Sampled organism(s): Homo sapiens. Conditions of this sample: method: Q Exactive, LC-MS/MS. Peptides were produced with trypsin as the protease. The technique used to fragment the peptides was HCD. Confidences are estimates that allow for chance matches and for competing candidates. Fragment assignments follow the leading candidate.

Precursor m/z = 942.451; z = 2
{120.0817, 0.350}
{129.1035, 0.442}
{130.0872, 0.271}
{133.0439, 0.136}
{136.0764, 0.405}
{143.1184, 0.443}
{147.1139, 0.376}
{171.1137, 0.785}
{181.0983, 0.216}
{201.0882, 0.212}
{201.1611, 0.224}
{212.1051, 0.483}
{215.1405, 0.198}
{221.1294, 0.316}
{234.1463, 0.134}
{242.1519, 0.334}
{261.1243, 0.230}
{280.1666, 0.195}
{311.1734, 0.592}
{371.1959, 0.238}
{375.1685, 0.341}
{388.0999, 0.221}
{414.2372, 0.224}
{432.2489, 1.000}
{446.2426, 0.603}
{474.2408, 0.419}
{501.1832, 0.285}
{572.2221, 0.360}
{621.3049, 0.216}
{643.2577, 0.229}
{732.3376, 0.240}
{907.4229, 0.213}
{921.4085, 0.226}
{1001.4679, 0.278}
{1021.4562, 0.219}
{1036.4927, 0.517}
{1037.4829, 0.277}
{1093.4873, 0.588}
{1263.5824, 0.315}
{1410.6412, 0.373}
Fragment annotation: immonium F at 120.08 | y1-H2O at 129.10 | y1-NH3 at 130.09 | immonium C(cam) at 133.04 | immonium Y at 136.08 | y1 at 147.11 | y2 at 234.15 | b2 at 261.12 | PNV internal at 311.17 | b3 at 375.17 | y4-H2O at 414.24 | y4 at 432.25 | a4 at 446.24 | b4 at 474.24 | b5 at 621.30 | y10 at 1093.49 | y12 at 1263.58
Top candidate: YPNVFGIGDC[Carbamidomethyl]TN[Deamidated]LPTSK
Assignment confidence: confident
Formula: C83H126N20O28S; Theoretical neutral mass: 1882.8771 Da; Backbone bonds with an ion: 8 of 16; Taxon: Homo sapiens; Neutral mass: 1882.887 Da; Order not shown by the fragments: Y1-P2, G6-I7, G8-L13, P14-T15